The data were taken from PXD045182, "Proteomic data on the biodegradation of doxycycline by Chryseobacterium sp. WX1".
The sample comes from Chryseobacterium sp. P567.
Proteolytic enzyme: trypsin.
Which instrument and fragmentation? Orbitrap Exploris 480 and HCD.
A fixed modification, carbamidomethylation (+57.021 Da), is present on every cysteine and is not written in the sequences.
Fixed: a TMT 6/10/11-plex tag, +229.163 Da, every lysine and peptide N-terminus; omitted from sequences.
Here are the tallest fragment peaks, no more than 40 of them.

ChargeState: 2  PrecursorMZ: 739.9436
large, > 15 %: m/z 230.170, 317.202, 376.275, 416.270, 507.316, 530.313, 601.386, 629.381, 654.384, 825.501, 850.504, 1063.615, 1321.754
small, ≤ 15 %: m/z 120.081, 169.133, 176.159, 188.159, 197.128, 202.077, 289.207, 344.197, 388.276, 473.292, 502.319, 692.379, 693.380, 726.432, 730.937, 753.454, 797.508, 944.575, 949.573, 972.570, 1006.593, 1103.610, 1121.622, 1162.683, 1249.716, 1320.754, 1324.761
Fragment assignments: 376.28 = y_1 +K; 507.32 = y_2 +M; 654.38 = y_3 +F; 753.45 = y_4 +V; 850.50 = y_5 +P; 949.57 = y_6 +V; 1006.59 = y_7 +G; 1063.62 = y_8 +G; 1162.68 = y_9 +V; 317.20 = b_1 +S; 416.27 = b_2 +V; 473.29 = b_3 +G; 530.31 = b_4 +G; 629.38 = b_5 +V; 726.43 = b_6 +P; 825.50 = b_7 +V; 972.57 = b_8 +F; 1103.61 = b_9 +M; 289.21 = a_1; 388.28 = a_2; 502.32 = a_4; 601.39 = a_5; 797.51 = a_7; 944.58 = a_8; 730.94 = prec-H2O²⁺; 169.13 = int(VP-CO); 197.13 = int(VP); 344.20 = int(PVF); 120.08 = Imm-F; 230.17 = cleaved tag
Proposed sequence: SVGGVPVFMK (confidence 0.99)
Modifications: only the fixed ones
Calculated monoisotopic mass: 1477.8733 Da
Matched intensity: 84%
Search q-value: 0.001
Precursor neutral mass: 1477.873 Da
Residues the ladder does not order: none